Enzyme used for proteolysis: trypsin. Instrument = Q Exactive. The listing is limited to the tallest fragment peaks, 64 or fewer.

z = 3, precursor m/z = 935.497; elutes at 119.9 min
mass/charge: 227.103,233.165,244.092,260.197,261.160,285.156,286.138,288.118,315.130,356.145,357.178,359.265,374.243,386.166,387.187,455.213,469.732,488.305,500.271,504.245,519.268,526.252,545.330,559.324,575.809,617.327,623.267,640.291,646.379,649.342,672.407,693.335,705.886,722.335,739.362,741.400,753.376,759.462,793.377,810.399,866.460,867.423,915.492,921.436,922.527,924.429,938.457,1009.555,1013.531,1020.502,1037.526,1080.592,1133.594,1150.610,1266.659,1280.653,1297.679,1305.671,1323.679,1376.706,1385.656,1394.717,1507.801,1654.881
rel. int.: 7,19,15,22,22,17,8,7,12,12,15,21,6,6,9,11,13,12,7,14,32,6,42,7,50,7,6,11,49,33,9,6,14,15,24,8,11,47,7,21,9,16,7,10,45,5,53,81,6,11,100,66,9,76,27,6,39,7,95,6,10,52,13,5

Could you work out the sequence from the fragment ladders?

Neutral precursor mass: 2803.469 Da, from m/z 935.497 at charge 3+.

y ladder from the C-terminus, baseline water + proton = 19.018:
y2 260.197: +241.179 = a gap, perhaps K + L/I
y3 359.265: +99.068 = V
y4 488.305: +129.040 = E
y5 545.330: +57.025 = G
y6 646.379: +101.049 = T
y7 759.462: +113.083 = L/I
y8 922.527: +163.065 = Y
y9 1009.555: +87.028 = S
y10 1080.592: +71.037 = A
y ion 1266.659: +186.067 = a gap, perhaps W, or A + D, or E + G
y ion 1323.679: +57.020 = G
y ion 1394.717: +71.038 = A
y ion 1507.801: +113.084 = L/I
y ion 1654.881: +147.080 = F
The whole peptide (MH+) lies 1149.60 above the last y ion, matching a gap, not read here

b ions in order from the N-terminus, measured from a proton (1.007):
b ion 285.156: +284.149 = a gap, perhaps Q + R
b ion 640.291: +355.135 = a gap, not read here
b ion 739.362: +99.071 = V
b ion 810.399: +71.037 = A
b ion 867.423: +57.024 = G
b ion 938.457: +71.034 = A
b ion 1037.526: +99.069 = V
b ion 1150.610: +113.084 = L/I
b ion 1297.679: +147.069 = F

Putting the steps together: [284.149][355.135]VAGAVLFLAG[186.067]ASYLTGEV[241.179]. This is not a full sequence. Any L could be I.

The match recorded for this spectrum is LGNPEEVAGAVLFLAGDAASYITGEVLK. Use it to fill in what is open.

284.149: LGN, 284.148 by calculation
355.135: PEE, 355.138 by calculation
186.067: DA, 186.064 by calculation
241.179: LK, 241.179 by calculation
Total: 2803.464 Da calculated, 2803.469 Da from the precursor.

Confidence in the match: 99%
Peak identities:
ion	m/z
b11	1037.53
y13	1323.68
y9	1009.56
b12	1150.61
y10	1080.59
b10	938.46
y14	1394.72
y6	646.38
y7	759.46
y8	922.53
y5	545.33
b13	1297.68
y12	1266.66
b7	739.36
y2	260.20
internal LF	261.16
b8	810.40
y3	359.27
internal LF-28	233.17
b3	285.16
b9	867.42
internal EVAG	357.18
b7-17	722.34
internal AGD	244.09
y15	1507.80
internal PEE	356.15
y4	488.31
internal AGDA	315.13
b6	640.29
b11-17	1020.50
internal PEEV	455.21
b10-17	921.44
b12-17	1133.59
internal TGEV	387.19
internal GEV	286.14
y13-18	1305.67
b8-17	793.38
internal PE	227.10
internal TGE	288.12
b13-17	1280.65
internal LFL	374.24
internal PEEVA	526.25
y14-18	1376.71
b6-17	623.27
y16	1654.88